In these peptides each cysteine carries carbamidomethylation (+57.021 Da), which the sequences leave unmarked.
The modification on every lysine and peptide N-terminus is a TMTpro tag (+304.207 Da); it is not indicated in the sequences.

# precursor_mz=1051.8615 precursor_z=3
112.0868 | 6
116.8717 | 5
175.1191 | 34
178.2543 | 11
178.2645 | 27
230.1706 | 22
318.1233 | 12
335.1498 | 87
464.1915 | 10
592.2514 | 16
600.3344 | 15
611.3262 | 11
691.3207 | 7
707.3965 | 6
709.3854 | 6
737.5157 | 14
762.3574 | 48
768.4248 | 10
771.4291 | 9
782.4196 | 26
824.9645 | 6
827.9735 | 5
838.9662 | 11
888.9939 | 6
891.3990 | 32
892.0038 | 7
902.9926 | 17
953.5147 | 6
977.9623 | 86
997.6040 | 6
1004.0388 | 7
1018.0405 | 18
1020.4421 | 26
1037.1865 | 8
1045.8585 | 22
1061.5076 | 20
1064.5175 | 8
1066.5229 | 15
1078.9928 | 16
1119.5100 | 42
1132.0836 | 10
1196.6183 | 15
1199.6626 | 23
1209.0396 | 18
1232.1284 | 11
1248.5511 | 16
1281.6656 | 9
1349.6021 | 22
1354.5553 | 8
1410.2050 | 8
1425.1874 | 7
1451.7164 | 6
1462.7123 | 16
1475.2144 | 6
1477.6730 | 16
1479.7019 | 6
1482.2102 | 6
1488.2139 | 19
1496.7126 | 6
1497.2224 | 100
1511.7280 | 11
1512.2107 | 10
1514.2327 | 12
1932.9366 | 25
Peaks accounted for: no ion series assigned
Likeliest peptide: unassigned

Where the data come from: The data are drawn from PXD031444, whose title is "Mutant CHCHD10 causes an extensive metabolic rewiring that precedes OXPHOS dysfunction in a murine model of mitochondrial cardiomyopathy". The origin of the sample is Mus musculus. The sample: material: heart. Peptides were generated by digestion with trypsin. The instrument in this experiment was Orbitrap Fusion Lumos; ions were fragmented by HCD.